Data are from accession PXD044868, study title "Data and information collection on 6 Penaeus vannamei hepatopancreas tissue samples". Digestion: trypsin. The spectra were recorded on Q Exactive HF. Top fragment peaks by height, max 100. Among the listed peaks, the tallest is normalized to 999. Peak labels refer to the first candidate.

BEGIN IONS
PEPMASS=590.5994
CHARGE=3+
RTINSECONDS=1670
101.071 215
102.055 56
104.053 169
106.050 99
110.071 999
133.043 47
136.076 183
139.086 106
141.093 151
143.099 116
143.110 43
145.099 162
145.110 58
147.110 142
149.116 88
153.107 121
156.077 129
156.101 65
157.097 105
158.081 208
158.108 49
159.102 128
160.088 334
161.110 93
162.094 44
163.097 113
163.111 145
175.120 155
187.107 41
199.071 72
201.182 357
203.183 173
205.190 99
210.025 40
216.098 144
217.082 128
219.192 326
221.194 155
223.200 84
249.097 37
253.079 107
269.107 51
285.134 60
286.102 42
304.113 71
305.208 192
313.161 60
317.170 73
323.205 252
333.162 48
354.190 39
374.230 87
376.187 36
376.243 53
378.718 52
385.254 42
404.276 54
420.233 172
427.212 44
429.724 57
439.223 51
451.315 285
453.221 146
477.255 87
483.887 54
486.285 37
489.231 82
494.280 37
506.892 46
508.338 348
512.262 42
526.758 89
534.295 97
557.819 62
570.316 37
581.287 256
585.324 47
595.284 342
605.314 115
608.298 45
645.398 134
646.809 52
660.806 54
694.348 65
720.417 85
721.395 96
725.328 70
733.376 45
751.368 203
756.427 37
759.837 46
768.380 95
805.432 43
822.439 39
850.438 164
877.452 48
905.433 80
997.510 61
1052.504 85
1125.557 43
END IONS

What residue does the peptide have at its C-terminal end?
Serine, S.

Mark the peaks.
[(101.071, "Q immonium"), (102.055, "E immonium"), (104.053, "M immonium"), (106.050, "y1"), (110.071, "H immonium"), (136.076, "Y immonium"), (216.098, "y2-H2O"), (217.082, "y2-NH3"), (304.113, "y3-NH3"), (305.208, "tag ion"), (420.233, "b1"), (453.221, "b5^2"), (477.255, "b2"), (526.758, "b6^2"), (595.284, "b7^2"), (605.314, "b3"), (660.806, "b8^2"), (725.328, "b9^2"), (759.837, "b10-H2O^2"), (768.380, "b4"), (905.433, "b5"), (1052.504, "b6")]

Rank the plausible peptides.
[iTRAQ8plex]-DGQYHFHMESQS
Posterior probability: 0.99

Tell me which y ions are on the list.
y1.

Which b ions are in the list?
b1, b2, b3, b4, b5, b6, b7, b8 and b9.